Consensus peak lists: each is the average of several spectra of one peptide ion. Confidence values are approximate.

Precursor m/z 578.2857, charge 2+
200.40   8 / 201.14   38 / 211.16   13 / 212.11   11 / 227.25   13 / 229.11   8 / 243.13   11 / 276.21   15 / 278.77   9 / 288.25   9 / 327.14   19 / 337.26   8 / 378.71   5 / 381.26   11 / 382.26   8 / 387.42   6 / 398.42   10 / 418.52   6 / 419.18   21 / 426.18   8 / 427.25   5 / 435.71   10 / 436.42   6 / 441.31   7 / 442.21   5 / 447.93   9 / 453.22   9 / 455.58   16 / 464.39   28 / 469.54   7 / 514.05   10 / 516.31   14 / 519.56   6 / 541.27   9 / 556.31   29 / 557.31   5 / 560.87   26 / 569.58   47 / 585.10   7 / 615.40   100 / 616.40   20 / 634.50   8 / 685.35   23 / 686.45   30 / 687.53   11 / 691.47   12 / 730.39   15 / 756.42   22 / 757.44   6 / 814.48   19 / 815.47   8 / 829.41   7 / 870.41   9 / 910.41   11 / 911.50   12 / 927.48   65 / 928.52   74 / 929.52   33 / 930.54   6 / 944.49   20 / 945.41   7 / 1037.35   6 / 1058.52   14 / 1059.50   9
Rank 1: PNDVDPIETR, probability 0.99
Calculated monoisotopic mass: 1154.5568 Da; Share of listed intensity explained: 35%; Bond coverage: 6 of 9; Source protein: Pyruvate dehydrogenase E1 component (aceE, P0AFG8); Location: 6-15
Fragment assignments: 615.40 is y5; 927.48 is y8-NH3; 569.58 is precursor-H2O++; 944.49 is y8; 616.40 is y5 iso1; 327.14 is b3; 276.21 is y2; 730.39 is y6; 1058.52 is y9; 212.11 is b2; 541.27 is b5; 1059.50 is y9 iso1; 426.18 is b4; 945.41 is y8 iso1; 829.41 is y7

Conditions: The sample originates from Escherichia coli. MS/MS fragmentation: HCD. Expect fragment mass errors of up to 0.5 m/z.